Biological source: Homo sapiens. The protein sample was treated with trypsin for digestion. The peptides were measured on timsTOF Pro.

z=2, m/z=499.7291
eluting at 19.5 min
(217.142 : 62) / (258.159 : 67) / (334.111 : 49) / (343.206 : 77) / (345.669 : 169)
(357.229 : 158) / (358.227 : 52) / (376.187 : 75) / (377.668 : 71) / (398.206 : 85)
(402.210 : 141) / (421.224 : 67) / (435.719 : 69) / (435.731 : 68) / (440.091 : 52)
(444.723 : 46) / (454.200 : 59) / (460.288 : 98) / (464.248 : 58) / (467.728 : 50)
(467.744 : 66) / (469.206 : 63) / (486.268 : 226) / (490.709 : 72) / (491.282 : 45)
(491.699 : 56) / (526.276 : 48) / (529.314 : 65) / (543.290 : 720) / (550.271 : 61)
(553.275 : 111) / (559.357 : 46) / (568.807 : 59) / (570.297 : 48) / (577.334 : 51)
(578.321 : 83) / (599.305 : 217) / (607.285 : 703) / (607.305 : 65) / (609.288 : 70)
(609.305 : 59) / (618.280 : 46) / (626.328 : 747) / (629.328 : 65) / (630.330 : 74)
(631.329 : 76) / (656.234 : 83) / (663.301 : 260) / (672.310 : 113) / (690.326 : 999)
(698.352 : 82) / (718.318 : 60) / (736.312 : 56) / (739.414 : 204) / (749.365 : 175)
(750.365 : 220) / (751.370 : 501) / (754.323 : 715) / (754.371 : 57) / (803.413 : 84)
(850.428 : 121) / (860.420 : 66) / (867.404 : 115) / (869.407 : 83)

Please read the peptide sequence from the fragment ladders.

With m/z 499.7291 and charge 2+, the precursor has a neutral mass of 997.444 Da.

y ladder from the C-terminus, baseline water + proton = 19.018:
y? 421.224: +402.206 = a gap, not read here
y? 550.271: +129.047 = E
y? 607.285: +57.014 = G
y? 754.323: +147.038 = M(+15.99)
y? 867.404: +113.081 = L/I
Taking the last y ion from MH+ leaves 131.05 = M

So far the sequence reads MLM[Oxidation]GE[gap 402.206], with masses in place of the unread parts. Leu and Ile weigh the same, so both are written L.

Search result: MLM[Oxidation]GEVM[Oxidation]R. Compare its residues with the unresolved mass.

402.206 = VM[Oxidation]R (calculated 402.205)
The peptide's calculated mass is 997.439 Da.

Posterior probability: 0.99
Fragment ions: 258.159 = y2-CH4SO, 377.668 = y6^2, 421.224 = y3, 467.728 = p-CH4SO^2, 486.268 = y4-CH4SO, 543.290 = y5-CH4SO, 550.271 = y4, 607.285 = y5, 690.326 = y6-CH4SO, 736.312 = y6-H2O, 754.323 = y6, 803.413 = y7-CH4SO, 867.404 = y7